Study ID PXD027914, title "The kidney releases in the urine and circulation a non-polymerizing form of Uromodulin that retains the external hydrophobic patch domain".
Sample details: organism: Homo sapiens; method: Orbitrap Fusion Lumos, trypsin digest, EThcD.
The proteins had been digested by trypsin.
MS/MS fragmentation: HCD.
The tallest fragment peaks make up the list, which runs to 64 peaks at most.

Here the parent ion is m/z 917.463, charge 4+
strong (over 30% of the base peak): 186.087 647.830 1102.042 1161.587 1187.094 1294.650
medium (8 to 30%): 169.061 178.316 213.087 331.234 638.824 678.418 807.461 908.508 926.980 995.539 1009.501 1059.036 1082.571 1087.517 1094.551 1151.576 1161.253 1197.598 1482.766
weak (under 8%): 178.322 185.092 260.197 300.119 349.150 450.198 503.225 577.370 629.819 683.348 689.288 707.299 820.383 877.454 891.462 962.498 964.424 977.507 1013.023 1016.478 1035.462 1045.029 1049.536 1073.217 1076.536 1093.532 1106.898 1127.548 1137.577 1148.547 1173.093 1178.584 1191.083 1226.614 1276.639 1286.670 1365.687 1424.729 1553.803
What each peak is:
y2 260.20
y3 331.23
y5 577.37
y6 678.42
y7 807.46
y8 908.51
y9 995.54
y10 1082.57
y11 1197.60
y12 1294.65
y12²⁺ 647.83
y13 1365.69
y13²⁺ 683.35
y22²⁺ 1191.08
y30³⁺ 1049.54
y31³⁺ 1073.22
y32³⁺ 1106.90
y33³⁺ 1161.25
b2 186.09
b3 349.15
b4 450.20
b7 707.30
b8 820.38
b11 1076.54
b13 1286.67
b19²⁺ 1009.50
b20²⁺ 1045.03
b21²⁺ 1102.04
b22²⁺ 1151.58
b23²⁺ 1187.09
y12-H2O 1276.64
y12-H2O²⁺ 638.82
b2-NH3 169.06
b5-H2O 503.23
b7-H2O 689.29
b21-NH3²⁺ 1093.53
b23-NH3²⁺ 1178.58
b24-H2O²⁺ 1226.61
int. PD-CO 185.09
int. PD 213.09
int. PDS 300.12
y33³⁺+i 1161.59
Top candidate: GQYTAGEIAGKPLPGYREEANVAPDSSTETFVALK
Reliability: 99%
Modified residues: none
Chemical formula: C162H252N42O55
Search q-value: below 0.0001
Order taken from the database: G1-Q2, G6-E7, A9-K11, P12-L13, P14-E19, F31-V32, L34-K35